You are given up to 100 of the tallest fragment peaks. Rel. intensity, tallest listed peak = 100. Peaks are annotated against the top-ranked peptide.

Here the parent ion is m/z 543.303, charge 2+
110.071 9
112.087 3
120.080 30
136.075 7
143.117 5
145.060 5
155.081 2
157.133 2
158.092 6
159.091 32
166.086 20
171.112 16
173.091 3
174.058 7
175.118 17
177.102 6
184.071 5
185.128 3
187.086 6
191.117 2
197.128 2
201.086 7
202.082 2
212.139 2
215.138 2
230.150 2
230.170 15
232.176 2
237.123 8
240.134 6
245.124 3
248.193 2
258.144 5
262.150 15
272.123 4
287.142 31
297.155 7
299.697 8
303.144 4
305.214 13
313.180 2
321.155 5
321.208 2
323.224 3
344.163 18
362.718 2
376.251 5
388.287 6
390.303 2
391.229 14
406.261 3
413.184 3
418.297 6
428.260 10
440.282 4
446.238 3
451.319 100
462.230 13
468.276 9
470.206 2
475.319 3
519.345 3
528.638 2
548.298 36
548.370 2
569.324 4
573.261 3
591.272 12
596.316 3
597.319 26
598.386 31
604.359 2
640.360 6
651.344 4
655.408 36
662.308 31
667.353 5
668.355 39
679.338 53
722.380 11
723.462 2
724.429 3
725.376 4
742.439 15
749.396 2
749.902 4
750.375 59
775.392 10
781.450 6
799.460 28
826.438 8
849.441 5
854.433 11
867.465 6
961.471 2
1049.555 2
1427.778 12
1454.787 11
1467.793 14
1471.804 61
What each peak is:
120.080  imm. F
174.058  b(1)
184.071  int. GSG-18
202.082  int. GSG
240.134  int. LGS-18
258.144  int. LGS
287.142  b(2)
305.214  tag ion
344.163  b(3)
362.718  y(4)-18^2+
391.229  y(5)-18^2+
413.184  b(4)-18
451.319  y(1)
470.206  b(5)-18
598.386  y(2)
655.408  y(3)
724.429  y(4)-18
742.439  y(4)
781.450  y(5)-18
799.460  y(5)
Matches:
- (ac)-MLGSGFK(tmtpro) (0.99)
Mods: acetylation on the N-terminus and a TMTpro tag on K7 | Monoisotopic mass: 1084.5912 Da | Intensity explained: 32% | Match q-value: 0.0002 | Protein match: IST1 homolog (Ist1, Q9CX00) | Protein's organism: Mus musculus | Neutral mass: 1084.591 Da

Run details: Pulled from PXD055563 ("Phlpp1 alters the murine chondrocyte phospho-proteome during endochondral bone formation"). The sample under study is from Mus musculus. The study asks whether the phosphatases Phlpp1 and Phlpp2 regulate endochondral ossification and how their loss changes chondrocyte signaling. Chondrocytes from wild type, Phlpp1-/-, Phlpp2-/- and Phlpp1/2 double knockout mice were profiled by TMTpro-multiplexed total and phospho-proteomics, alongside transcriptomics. The sample: material: chondrocytes; extract: total protein (unenriched); fraction: 10. Digestion was done with trypsin. Mass spectrometer used: Orbitrap Fusion Lumos.